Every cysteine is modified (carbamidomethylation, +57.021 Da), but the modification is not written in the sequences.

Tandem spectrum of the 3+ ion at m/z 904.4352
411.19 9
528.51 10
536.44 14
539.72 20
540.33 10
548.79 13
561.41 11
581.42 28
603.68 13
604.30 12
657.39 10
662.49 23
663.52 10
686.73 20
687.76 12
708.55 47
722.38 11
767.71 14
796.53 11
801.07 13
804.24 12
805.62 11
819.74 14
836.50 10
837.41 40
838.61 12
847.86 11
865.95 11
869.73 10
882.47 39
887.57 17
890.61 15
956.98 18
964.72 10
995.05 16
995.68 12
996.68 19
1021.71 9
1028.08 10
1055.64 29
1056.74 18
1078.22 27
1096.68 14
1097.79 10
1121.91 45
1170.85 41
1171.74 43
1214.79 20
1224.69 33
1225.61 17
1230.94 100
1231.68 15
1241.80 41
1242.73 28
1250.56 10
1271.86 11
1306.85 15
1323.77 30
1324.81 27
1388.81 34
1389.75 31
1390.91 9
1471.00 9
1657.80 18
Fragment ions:
y(4) 536.44
y(6) +GD 708.55
y(7) +E 837.41
y(9) +FA 1055.64
y(9)²⁺ 528.51
y(10) +D 1170.85
y(11) +A 1241.80
y(12) +F 1388.81
b(3) +R[Label:13C(6)15N(4)]ED 411.19
b(5) +AV 581.42
b(7) +WD 882.47
b(8) +L 995.68
b(9) +T 1096.68
b(9)²⁺ 548.79
b(10) +Q 1224.69
b(11) +V 1323.77
b(11)²⁺ 662.49
b(12) +F 1471.00
b(21)²⁺ 1230.94
y(8)-H2O 890.61
y(7) M+1 838.61
y(9) M+1 1056.74
b(9) M+1 1097.79
b(10) M+1 1225.61
y(11) M+1 1242.73
b(11) M+1 1324.81
y(12) M+1 1389.75
What it could be:
1. R[Label:13C(6)15N(4)]EDAVWDLTQVFADFAEGDFHPK[Label:13C(6)15N(2)] - 0.99
PTMs: a heavy SILAC label on R1 and a heavy SILAC label on K23; Theoretical neutral mass: 2710.2782 Da; Precursor error: +2.0 ppm; Intensity explained: 57%; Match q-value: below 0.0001; Protein: Uncharacterized protein SAV0968 (SAV0968, Q99VC2); Observed mass: 2710.284 Da

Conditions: The sample originates from Staphylococcus aureus subsp. aureus str. Newman. Enzyme used for proteolysis: trypsin. Ions fragmented via CID. Fragment tolerance: 0.5 m/z.